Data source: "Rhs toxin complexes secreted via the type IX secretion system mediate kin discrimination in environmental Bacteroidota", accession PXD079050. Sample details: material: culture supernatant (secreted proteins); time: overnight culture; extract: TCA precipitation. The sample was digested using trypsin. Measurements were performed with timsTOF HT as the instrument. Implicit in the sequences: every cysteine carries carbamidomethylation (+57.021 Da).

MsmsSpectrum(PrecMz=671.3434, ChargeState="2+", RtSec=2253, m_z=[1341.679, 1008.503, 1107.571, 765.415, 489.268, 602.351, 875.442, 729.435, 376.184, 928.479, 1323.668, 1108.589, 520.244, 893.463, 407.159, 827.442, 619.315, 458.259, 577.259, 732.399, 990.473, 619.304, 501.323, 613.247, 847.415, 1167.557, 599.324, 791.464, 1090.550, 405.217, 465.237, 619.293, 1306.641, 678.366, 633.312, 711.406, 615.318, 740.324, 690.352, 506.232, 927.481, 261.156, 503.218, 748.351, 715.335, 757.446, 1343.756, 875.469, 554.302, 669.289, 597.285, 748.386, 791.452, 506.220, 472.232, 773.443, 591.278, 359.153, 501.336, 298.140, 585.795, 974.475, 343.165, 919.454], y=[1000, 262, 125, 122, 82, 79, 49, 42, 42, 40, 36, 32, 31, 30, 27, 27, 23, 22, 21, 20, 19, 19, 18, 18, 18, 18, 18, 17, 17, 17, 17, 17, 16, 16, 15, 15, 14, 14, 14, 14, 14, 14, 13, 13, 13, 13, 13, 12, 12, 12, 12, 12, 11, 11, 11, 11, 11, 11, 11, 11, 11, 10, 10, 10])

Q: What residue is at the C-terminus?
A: Lysine [K].

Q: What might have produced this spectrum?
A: AYVDQYLIDNK
Conf.: very high

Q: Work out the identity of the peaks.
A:
261.156 y2
359.153 y3-NH3
376.184 y3
405.217 int(QYL)
407.159 int(DQY)
489.268 y4
520.244 int(DQYL)
577.259 b5
602.351 y5
740.324 b6
748.386 y6-NH3
765.415 y6
875.469 y7-H2O
1008.503 y8
1090.550 y9-NH3
1107.571 y9
1341.679 parent

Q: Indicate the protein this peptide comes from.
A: MACPF domain-containing protein (D1632_02700, A0A3M7LDU7), residues 327 to 337.